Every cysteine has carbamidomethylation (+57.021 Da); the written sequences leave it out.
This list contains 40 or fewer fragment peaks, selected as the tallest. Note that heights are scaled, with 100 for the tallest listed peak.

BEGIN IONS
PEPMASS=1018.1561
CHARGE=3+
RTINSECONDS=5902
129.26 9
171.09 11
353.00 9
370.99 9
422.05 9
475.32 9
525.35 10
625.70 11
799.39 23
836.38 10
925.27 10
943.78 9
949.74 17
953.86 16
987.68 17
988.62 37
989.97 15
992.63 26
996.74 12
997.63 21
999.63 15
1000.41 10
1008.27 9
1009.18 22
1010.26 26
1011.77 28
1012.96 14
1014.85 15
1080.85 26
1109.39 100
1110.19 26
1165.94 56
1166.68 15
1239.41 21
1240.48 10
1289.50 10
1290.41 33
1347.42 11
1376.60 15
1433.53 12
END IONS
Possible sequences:
#1 STNGDTFLGGEDFDNRVVEYLTAEFKK (very likely)
Mods: none | Mass error: +0.1 ppm | Cleavages seen: 8 of 26 | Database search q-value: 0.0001 | Source protein: Chaperone protein DnaK (dnaK, A9W6R7) | Precursor neutral mass: 3051.446 Da | Order taken from the database: S1-G4, F7-G9, G10-E11, D12-D14, N15-E19, Y20-E24, F25-K27
Ion assignments:
171.09  b2-H2O
422.05  y3
475.32  b5
799.39  y13 2+
836.38  b8 or y7
953.86  b18-H2O 2+
987.68  y16 2+
999.63  y8
1080.85  y18 2+
1109.39  y19 2+ or b20 2+
1165.94  y20 2+ or b21 2+
1239.41  y21 2+
1289.50  y22 2+
1347.42  y23 2+

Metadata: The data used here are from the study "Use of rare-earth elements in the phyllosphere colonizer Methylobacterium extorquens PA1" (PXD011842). Organism(s): Methylorubrum extorquens PA1. Sample details: strain: PA1; material: bacterial cells; setting: in planta (Arabidopsis thaliana phyllosphere). The protein sample was treated with trypsin for digestion. The instrument in this experiment was Orbitrap Fusion; ions were fragmented by HCD. Fragment m/z values are accurate only to about 0.5.